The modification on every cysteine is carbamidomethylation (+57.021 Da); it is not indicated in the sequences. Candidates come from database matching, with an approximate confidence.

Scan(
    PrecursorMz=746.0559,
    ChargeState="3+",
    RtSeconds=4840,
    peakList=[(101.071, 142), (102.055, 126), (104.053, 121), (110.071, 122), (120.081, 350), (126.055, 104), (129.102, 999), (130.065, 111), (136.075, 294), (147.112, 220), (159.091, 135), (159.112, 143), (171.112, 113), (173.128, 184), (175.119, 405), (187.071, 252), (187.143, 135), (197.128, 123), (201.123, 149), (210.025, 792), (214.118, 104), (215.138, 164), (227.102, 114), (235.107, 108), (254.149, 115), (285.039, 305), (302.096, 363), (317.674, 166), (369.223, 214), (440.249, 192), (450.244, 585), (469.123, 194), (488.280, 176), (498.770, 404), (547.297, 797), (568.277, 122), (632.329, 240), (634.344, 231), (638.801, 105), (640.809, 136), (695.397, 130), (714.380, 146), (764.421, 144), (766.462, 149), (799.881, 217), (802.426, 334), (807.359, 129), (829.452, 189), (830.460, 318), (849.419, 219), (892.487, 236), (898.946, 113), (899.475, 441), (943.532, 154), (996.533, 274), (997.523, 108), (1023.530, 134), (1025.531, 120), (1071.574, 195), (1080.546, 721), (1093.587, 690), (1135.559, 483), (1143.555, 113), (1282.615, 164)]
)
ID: GEDFPTLQAALPPPPAPPQHR 0.90
Elemental formula: C102H154N28O29
Calculated monoisotopic mass: 2235.1437 Da
Share of listed intensity explained: 39%
Backbone bonds with an ion: 8 of 20
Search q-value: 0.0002
Observed mass: 2235.146 Da
Order not shown by the fragments: G1-E2, F4-L11, P15-A16, P17-H20
Identified fragments: 175.119: y1; 634.344: y5; 317.674: y5²⁺; 802.426: y7; 899.475: y8; 450.244: y8²⁺; 996.533: y9; 498.770: y9²⁺; 1093.587: y10; 547.297: y10²⁺; 1025.531: y19²⁺; 187.071: b2; 302.096: b3; 1143.555: b11; 440.249: int. PTLQ; 101.071: Imm-Q; 102.055: Imm-E; 110.071: Imm-H; 120.081: Imm-F

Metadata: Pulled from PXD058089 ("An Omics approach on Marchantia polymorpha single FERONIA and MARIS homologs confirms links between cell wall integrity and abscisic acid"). Taxon: Marchantia polymorpha. Sample details: run type: fraction series; material: thallus with rhizoids; pooled conditions: Tak-1, Tak-2, Mpfer-1, Mpmri-1; extract: strong cation exchange fractionation; fraction: SCX fraction 8. Proteins were subjected to digestion with trypsin. These are HCD spectra acquired on Q Exactive Plus.